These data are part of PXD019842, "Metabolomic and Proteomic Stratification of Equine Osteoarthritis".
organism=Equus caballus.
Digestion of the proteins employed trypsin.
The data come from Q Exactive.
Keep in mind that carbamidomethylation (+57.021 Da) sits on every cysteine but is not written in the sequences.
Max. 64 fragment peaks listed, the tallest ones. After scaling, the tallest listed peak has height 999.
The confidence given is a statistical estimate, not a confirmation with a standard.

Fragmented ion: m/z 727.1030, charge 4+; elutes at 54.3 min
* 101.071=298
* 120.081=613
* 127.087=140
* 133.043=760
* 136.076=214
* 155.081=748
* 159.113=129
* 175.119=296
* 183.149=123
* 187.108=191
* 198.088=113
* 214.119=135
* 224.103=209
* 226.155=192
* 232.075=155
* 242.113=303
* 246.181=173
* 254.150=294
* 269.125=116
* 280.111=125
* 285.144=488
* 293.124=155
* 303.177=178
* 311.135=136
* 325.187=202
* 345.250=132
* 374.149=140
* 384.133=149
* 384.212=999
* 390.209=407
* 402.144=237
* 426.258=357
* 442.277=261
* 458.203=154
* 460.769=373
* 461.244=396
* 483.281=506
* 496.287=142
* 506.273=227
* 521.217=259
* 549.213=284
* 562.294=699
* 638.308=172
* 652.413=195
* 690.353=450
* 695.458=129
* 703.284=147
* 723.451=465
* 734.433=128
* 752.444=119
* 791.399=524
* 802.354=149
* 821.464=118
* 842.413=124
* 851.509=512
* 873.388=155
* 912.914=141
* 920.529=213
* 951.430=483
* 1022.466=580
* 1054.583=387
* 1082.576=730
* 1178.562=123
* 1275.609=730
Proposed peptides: {"VSVRPLAQCAPGSCFPGVACTQTASGAR": "99%"}
Calculated mass: 2904.3793 Da; Mass error: +1.2 ppm; Matched intensity: 68%; Bond coverage: 18 of 27
Peak annotations:
mz,ion
101.071,imm(Q)
120.081,imm(F)
127.087,int(PG-28)
133.043,imm(C(cam))
155.081,int(PG)
159.113,a2
175.119,y1
187.108,b2
224.103,int(PGS-18)
232.075,int(CA)
242.113,int(PGS)
254.150,int(PGV)
303.177,y3
325.187,int(PGVA)
390.209,y4
402.144,int(PGSC)
426.258,b8^2
442.277,b4
461.244,y5
506.273,b9^2
549.213,int(PGSCF)
562.294,y6
638.308,y13^2
652.413,b6
690.353,y7
695.458,a7
723.451,b7
791.399,y8
851.509,b8
951.430,y9
1022.466,y10
1054.583,a10
1082.576,b10
1178.562,y12
1275.609,y13